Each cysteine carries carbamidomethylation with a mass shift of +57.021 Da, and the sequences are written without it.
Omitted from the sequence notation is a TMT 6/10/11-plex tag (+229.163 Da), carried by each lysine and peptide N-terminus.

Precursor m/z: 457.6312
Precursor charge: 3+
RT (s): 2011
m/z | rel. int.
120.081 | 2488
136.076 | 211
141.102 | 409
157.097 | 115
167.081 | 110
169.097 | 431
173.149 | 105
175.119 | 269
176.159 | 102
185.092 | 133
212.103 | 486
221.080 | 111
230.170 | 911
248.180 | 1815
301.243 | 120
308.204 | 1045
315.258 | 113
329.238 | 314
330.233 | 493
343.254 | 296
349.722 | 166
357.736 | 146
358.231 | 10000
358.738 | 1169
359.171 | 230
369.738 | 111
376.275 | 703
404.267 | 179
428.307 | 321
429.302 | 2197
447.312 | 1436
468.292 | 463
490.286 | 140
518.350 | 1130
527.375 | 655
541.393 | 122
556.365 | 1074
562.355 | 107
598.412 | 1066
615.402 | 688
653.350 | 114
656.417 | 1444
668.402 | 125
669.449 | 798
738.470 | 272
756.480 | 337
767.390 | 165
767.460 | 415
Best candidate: ILAAASPAAK, probability 99%
Explained intensity: 32% | Source protein: Gamma-glutamyl phosphate reductase (proA, A0ABX6NCR7) | Residues: 23-32 | Protein's organism: Oceanidesulfovibrio marinus | Neutral mass: 1369.872 Da | Order taken from the database: L2-A3
Peak assignments: 376.275 [y1] | 447.312 [y2] | 518.350 [y3] | 615.402 [y4] | 308.204 [y4^2+] | 343.254 [b1] | 527.375 [b3] | 598.412 [b4] | 669.449 [b5] | 756.480 [b6] | 429.302 [y2-H2O] | 738.470 [b6-H2O] | 315.258 [a1] | 230.170 [whole tag]

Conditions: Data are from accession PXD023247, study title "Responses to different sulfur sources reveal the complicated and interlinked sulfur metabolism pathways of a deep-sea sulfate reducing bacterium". Material from Oceanidesulfovibrio marinus was analysed. The sample: run type: fraction series; strain: CS1; material: cells. The digestion used trypsin. Setup: Q Exactive Plus, HCD.